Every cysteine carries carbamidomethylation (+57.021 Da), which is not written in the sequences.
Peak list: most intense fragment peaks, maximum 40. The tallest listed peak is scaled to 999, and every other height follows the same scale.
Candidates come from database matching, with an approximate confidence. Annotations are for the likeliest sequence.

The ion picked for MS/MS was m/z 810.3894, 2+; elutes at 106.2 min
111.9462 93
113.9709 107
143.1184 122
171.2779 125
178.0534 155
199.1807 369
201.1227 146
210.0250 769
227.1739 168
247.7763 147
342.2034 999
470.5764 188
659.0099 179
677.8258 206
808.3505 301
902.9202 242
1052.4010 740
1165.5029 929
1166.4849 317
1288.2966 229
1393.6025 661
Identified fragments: y5 = 808.3505 | y7 = 1052.4010 | y8 = 1165.5029 | y10 = 1393.6025 | b2 = 227.1739 | b3 = 342.2034 | a2 = 199.1807
Proposed peptide: LLDILEDYCYFR (confidence 90%)
Formula: C75H110N16O22S
Calculated mass: 1618.7701 Da
Bond coverage: 5 of 11
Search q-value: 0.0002
Observed mass: 1618.764 Da
Residues whose order the peaks leave open: E6-D7, Y8-R12

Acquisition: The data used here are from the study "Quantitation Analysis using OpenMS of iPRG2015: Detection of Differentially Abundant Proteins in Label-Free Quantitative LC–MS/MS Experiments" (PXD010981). The sample was taken from Saccharomyces cerevisiae. Conditions of this sample: strain: S288c (ATCC 204508); material: tryptic digest of whole cells with spiked-in protein digests; spike-in mixture: sample 1. Proteolytic enzyme: trypsin. Spectra were acquired by HCD fragmentation; the instrument was Q Exactive.